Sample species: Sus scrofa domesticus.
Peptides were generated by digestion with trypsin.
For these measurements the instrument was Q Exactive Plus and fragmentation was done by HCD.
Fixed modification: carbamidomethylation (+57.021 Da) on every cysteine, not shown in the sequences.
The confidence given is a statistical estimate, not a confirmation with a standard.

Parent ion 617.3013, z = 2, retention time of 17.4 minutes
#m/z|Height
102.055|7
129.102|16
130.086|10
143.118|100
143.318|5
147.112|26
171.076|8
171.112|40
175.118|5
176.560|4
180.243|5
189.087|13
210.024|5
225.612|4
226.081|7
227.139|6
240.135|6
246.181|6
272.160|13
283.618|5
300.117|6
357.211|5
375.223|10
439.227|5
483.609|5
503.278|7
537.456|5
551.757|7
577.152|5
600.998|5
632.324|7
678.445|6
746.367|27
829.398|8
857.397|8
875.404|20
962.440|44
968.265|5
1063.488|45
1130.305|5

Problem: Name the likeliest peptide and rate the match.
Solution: GITSENEQEVK (firm)

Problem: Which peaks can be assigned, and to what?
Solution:
imm. E: 102.055
y1-H2O: 129.102
y1-NH3: 130.086
a2: 143.118
y1: 147.112
internal TS-H2O: 171.076
b2: 171.112
internal TS: 189.087
y2: 246.181
b3: 272.160
y3-H2O: 357.211
y3: 375.223
y4: 503.278
y5: 632.324
y6: 746.367
y7-H2O: 857.397
y7: 875.404
y8: 962.440
y9: 1063.488